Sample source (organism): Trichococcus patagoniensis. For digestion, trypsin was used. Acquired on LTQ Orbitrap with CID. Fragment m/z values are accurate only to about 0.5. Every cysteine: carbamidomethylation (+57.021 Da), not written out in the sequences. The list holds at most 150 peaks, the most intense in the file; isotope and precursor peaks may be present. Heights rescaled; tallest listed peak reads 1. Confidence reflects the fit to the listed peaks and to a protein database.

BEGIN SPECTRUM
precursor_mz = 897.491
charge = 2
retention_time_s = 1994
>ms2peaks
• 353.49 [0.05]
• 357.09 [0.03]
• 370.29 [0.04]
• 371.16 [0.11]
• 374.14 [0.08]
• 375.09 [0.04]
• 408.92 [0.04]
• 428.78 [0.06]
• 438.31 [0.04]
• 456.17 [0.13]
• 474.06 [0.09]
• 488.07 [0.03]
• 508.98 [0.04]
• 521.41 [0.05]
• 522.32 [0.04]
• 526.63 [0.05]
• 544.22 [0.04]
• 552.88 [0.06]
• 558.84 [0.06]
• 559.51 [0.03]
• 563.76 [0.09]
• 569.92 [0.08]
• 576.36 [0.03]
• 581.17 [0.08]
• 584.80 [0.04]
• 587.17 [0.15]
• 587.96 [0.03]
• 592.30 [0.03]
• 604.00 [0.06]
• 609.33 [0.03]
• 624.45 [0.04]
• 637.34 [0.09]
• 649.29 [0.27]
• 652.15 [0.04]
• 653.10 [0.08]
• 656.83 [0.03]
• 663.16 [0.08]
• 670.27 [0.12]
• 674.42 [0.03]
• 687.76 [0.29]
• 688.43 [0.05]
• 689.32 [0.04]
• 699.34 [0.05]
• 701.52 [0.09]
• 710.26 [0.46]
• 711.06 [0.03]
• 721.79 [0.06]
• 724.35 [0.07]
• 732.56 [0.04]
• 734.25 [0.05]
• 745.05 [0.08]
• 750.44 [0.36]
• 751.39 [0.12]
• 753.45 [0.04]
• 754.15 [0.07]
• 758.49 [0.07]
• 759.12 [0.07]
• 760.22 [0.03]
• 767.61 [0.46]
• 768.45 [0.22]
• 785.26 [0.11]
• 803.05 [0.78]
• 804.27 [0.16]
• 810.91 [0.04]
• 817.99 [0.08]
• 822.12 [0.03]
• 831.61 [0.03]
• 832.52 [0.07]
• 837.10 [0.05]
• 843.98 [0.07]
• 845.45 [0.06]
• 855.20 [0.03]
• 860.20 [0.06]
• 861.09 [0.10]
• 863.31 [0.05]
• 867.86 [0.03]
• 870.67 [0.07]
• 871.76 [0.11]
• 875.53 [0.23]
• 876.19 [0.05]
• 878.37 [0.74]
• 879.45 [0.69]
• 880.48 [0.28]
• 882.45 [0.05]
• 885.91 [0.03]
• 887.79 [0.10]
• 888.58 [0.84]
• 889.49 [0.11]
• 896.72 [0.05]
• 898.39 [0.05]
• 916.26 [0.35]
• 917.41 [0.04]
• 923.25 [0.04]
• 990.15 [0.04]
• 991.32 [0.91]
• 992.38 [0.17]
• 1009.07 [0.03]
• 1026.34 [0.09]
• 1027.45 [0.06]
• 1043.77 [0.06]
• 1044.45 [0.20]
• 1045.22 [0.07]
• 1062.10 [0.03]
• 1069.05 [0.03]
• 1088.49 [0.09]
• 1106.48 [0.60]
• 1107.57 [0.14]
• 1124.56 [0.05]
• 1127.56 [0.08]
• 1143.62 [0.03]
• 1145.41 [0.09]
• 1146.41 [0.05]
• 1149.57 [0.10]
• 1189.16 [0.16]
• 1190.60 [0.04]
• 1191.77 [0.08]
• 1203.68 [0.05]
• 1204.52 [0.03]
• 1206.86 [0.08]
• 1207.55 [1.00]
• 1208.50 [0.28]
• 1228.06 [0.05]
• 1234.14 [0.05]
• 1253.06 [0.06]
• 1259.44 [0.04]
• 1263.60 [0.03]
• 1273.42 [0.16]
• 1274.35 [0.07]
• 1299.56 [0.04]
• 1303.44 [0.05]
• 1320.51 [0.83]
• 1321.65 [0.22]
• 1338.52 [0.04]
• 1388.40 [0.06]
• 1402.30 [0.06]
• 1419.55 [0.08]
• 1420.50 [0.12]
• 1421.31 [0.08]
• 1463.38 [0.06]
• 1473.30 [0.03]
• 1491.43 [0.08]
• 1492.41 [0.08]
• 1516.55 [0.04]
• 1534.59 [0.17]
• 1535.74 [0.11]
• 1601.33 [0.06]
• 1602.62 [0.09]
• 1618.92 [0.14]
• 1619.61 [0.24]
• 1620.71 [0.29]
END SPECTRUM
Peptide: MKDVLTDIQTGAFAKR
Probability: 0.99
Formula: C78H132N22O24S
Calculated mass: 1792.9506 Da
Explained intensity: 61%
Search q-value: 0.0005
Protein: Ketol-acid reductoisomerase (NADP(+)) (ilvC, A0A2T5IKW6)
Protein positions: 274-289
Species: Trichococcus patagoniensis
Order taken from the database: M1-K2
Peaks accounted for: 374.14 is y(3); 456.17 is b(4)-H2O; 474.06 is b(4); 587.17 is b(5); 592.30 is y(5); 637.34 is b(12)²⁺; 649.29 is y(6); 670.27 is b(6)-H2O; 710.26 is y(13)²⁺; 750.44 is y(7); 751.39 is y(7) M+1; 767.61 is y(14)²⁺; 785.26 is b(7)-H2O; 803.05 is b(7); 878.37 is y(8); 888.58 is precursor-H2O²⁺; 916.26 is b(8); 917.41 is b(8) M+1; 991.32 is y(9); 992.38 is y(9) M+1; 1026.34 is b(9)-H2O; 1044.45 is b(9); 1088.49 is y(10)-H2O; 1106.48 is y(10); 1107.57 is y(10) M+1; 1145.41 is b(10); 1146.41 is b(10) M+1; 1207.55 is y(11); 1208.50 is y(11) M+1; 1273.42 is b(12); 1274.35 is b(12) M+1; 1320.51 is y(12); 1321.65 is y(12) M+1; 1419.55 is y(13); 1420.50 is b(13); 1421.31 is b(13) M+1; 1491.43 is b(14); 1492.41 is b(14) M+1; 1534.59 is y(14); 1535.74 is y(14) M+1; 1602.62 is b(15)-NH3; 1619.61 is b(15); 1620.71 is b(15) M+1